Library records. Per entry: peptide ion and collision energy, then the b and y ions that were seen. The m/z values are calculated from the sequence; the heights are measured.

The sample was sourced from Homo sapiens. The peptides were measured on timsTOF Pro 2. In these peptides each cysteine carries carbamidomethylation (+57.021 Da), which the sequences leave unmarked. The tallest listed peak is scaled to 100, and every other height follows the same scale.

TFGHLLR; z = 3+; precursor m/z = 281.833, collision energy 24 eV
269.68;67 <y4++>
288.20;100 <y2>
371.72;58 <y6++>
401.29;91 <y3>
538.35;60 <y4>
595.37;58 <y5>

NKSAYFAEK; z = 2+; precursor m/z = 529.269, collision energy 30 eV
276.16;73 <y2>
494.26;71 <y4>
564.28;60 <b5>
657.32;67 <y5>
711.35;39 <b6>
728.36;56 <y6>
782.38;58 <b7>
815.39;100 <y7>

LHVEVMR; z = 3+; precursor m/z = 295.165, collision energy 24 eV
251.15;100 <b2>
306.16;68 <y2>
350.22;68 <b3>
405.23;99 <y3>
479.26;59 <b4>
534.27;63 <y4>

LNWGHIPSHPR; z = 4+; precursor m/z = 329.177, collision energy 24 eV
272.17;28 <y2>
409.23;27 <y3>
414.21;17 <b3>
450.74;29 <y8++>
496.26;16 <y4>
593.32;100 <y5>
706.40;14 <y6>
843.46;8 <y7>
900.48;13 <y8>

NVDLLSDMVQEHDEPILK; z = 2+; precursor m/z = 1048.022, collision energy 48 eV
329.15;100 <b3>
442.23;32 <b4>
470.33;57 <y4>
555.31;75 <b5>
714.40;35 <y6>
757.37;41 <b7>
851.46;27 <y7>
888.41;37 <b8>
980.50;11 <y8>
987.48;38 <b9>
1108.56;35 <y9>
1115.54;71 <b10>
1207.63;5 <y10>
1338.67;16 <y11>
1496.67;13 <b13>
1540.73;24 <y13>